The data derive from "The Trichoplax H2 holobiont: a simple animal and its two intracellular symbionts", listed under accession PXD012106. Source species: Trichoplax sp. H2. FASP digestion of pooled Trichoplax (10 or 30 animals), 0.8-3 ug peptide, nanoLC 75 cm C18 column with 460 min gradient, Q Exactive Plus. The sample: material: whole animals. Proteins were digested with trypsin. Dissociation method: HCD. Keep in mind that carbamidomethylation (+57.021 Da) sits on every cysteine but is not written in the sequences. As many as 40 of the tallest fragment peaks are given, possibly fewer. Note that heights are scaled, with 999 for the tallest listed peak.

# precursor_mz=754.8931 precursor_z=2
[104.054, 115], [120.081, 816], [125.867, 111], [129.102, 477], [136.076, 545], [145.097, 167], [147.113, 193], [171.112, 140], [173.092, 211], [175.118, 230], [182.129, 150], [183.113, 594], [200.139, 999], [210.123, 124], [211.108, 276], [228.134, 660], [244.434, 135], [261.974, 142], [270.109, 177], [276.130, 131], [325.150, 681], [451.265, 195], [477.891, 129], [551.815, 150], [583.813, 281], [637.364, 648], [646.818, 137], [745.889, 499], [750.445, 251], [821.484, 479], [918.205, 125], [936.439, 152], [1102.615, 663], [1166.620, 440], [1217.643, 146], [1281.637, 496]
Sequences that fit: {"QVDPTM(ox)ALSVYLR": 0.99}
Modified residues: oxidation on M6 | Precursor mass error: +0.8 ppm | Protein match: Clathrin heavy chain (TRIADDRAFT_51044, B3SAN9) | Residues: 471-483 | Residues whose order the peaks leave open: Q1-V2, P4-M6, S9-V10, Y11-L12
What each peak is:
200.139: a2
325.150: b3-H2O
1102.615: y10-CH4SO
228.134: b2
637.364: y5
136.076: imm. Y
745.889: p-H2O²⁺
1281.637: y11
821.484: y7
1166.620: y10
583.813: y10²⁺
211.108: b2-NH3
750.445: y6
175.118: y1
451.265: y3
551.815: y10-CH4SO²⁺
1217.643: y11-CH4SO
210.123: b2-H2O
104.054: imm. M